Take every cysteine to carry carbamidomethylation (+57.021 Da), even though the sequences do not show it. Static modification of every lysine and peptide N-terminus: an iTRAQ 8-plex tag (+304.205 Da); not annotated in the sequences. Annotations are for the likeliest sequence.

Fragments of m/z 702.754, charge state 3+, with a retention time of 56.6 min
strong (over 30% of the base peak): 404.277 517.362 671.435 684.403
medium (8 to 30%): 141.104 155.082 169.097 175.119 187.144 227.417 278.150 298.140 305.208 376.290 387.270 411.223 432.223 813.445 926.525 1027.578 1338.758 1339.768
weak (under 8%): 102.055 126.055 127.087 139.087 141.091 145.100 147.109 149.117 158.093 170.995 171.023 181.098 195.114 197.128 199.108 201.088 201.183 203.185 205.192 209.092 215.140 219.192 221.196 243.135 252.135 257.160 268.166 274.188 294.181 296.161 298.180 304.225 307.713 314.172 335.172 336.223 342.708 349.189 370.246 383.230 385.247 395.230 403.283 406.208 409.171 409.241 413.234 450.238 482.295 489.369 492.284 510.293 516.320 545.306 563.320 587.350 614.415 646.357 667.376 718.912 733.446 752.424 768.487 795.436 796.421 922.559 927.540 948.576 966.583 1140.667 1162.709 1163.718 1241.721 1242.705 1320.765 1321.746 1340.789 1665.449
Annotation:
175.12 → y1 +R
274.19 → y2 +V
387.27 → y3 +L
516.32 → y4 +E
587.35 → y5 +A
294.18 → y5(2+)
684.40 → y6 +P
342.71 → y6(2+)
813.45 → y7 +E
926.53 → y8 +L
1027.58 → y9 +T
1140.67 → y10 +L
1241.72 → y11 +T
1338.76 → y12 +P
795.44 → y15(2+) +PGP
404.28 → b1 +V
517.36 → b2 +I
614.42 → b3 +P
671.44 → b4 +G
768.49 → b5 +P
966.58 → b7 +PT
158.09 → y1-17
257.16 → y2-17
370.25 → y3-17
667.38 → y6-17
796.42 → y7-17
1320.77 → y12-18
1321.75 → y12-17
948.58 → b7-18
1162.71 → b9-18
376.29 → a1
489.37 → a2
127.09 → internal PG-28
155.08 → internal PG
169.10 → internal PA
181.10 → internal PT-18
187.14 → internal TL-28
195.11 → internal PP
197.13 → internal TL-18
199.11 → internal PT
201.09 → internal AE
215.14 → internal TL
243.14 → internal LE
252.14 → internal PGP
268.17 → internal IPG
278.15 → internal PPT-18
296.16 → internal PPT
298.14 → internal EPA
314.17 → internal AEL
349.19 → internal PGPP
409.24 → internal PPTL
411.22 → internal LEPA
510.29 → internal PPTLT
563.32 → internal PGPPTL
102.06 → imm(E)
1163.72 → b9-18 13C
1339.77 → y12 13C
Peptide: VIPGPPTLTLEPAELVR 0.99
Mods: only the fixed ones; Elemental formula: C90[13C]7H164N23[15N]O27; Calculated mass: 2105.2403 Da; Bond coverage: 16 of 16; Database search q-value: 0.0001; Precursor neutral mass: 2105.240 Da; Residues whose order the peaks leave open: none

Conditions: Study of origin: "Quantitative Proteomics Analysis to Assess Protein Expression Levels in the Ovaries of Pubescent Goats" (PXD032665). Sample species: Capra hircus. Conditions of this sample: strain: Anhui white goat; material: ovary; itraq mix: prepubertal and pubertal ovaries. Proteins were digested with trypsin. Spectra were acquired on Q Exactive HF.